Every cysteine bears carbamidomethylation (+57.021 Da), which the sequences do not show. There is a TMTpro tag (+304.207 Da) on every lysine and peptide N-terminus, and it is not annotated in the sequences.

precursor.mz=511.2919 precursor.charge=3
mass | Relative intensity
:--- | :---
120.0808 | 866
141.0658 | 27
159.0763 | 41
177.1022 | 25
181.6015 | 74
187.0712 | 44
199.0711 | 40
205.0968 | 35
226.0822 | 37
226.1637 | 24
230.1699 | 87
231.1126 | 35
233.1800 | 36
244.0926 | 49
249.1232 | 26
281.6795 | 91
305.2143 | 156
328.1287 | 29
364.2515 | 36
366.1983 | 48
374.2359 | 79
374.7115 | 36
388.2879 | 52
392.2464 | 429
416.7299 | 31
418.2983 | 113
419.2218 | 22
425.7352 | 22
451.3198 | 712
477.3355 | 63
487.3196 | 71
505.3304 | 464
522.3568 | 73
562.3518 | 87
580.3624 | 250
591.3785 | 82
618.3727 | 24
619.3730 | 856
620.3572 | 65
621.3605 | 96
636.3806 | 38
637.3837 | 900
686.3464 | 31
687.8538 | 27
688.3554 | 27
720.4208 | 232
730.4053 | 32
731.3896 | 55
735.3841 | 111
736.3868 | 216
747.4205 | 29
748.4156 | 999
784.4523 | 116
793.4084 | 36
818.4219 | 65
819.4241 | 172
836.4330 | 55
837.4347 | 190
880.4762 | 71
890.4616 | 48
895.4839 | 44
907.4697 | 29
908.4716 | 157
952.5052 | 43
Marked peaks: 451.3198 = y1 | 226.1637 = y1²⁺ | 580.3624 = y2 | 637.3837 = y3 | 784.4523 = y4 | 392.2464 = b1 | 505.3304 = b2 | 619.3730 = b3 | 748.4156 = b4 | 895.4839 = b5 | 952.5052 = b6 | 562.3518 = y2-H2O | 281.6795 = y2-H2O²⁺ | 620.3572 = y3-NH3 | 487.3196 = b2-H2O | 730.4053 = b4-H2O | 731.3896 = b4-NH3 | 364.2515 = a1 | 477.3355 = a2 | 591.3785 = a3 | 720.4208 = a4 | 159.0763 = int(GE-CO) | 177.1022 = int(FG-CO) | 187.0712 = int(GE) | 205.0968 = int(FG) | 226.0822 = int(NE-H2O) | 244.0926 = int(NE) | 120.0808 = Imm-F | 305.2143 = intact tag
Putative peptide: SLNEFGEK
ID confidence: 99%
Mods: only the fixed ones
Calculated mass: 1530.8539 Da
Precursor error: -0.0 ppm
Cleavages seen: 7 of 7
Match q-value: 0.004
From protein: Threonine--tRNA ligase 1, cytoplasmic (Tars1, Q9D0R2)
Residues: 521-528
Taxon: Mus musculus
Precursor neutral mass: 1530.854 Da
Order not shown by the fragments: none

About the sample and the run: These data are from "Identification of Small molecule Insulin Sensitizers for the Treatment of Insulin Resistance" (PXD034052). Source organism: Mus musculus. The sample: multiplex: pooled TMTpro-16plex channels of mixed experimental conditions. The proteins had been digested by trypsin. Which instrument and fragmentation? Orbitrap Eclipse and HCD.